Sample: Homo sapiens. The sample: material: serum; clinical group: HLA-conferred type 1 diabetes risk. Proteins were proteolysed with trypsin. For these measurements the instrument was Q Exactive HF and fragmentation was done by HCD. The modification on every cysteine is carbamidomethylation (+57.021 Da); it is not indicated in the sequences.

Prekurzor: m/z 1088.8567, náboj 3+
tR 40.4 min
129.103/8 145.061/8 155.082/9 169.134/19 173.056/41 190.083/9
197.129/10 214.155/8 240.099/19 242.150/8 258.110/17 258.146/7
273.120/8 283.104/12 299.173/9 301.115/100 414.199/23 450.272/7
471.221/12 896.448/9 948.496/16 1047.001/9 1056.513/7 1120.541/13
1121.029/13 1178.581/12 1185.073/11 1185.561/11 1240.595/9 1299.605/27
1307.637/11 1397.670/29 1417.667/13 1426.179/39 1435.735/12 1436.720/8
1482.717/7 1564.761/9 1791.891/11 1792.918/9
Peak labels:
129.103: y1-H2O
145.061: a1
155.082: int(GP)
169.134: int(PV-CO)
173.056: b1
197.129: int(PV)
214.155: int(QL-CO)
240.099: int(QE-H2O)
242.150: int(QL)
258.110: int(QE)
258.146: int(EK)
273.120: a2
283.104: b2-H2O
299.173: int(QLG)
301.115: b2
414.199: b3
471.221: b4
896.448: b8
948.496: y8
1047.001: y17++
1120.541: y18++
1178.581: y10
1185.073: y19++
1240.595: y20-NH3++
1299.605: y21++
1307.637: y11
1397.670: y23++
1417.667: y24-NH3++
1426.179: y24++
1435.735: y12
1482.717: y25++
1564.761: y13
1791.891: y15
Candidate: [Carbamyl]-EQLGPVTQEFWDNLEKETEGLRQEMSK (90%)
Chemical formula: C140H218N38O50S | Error: +2.4 ppm | Matched intensity: 90% | Neutral mass: 3263.548 Da | Residues the ladder does not order: P5-V6, T7-Q8, W11-D12, N13-L14, T18-E19, G20-K27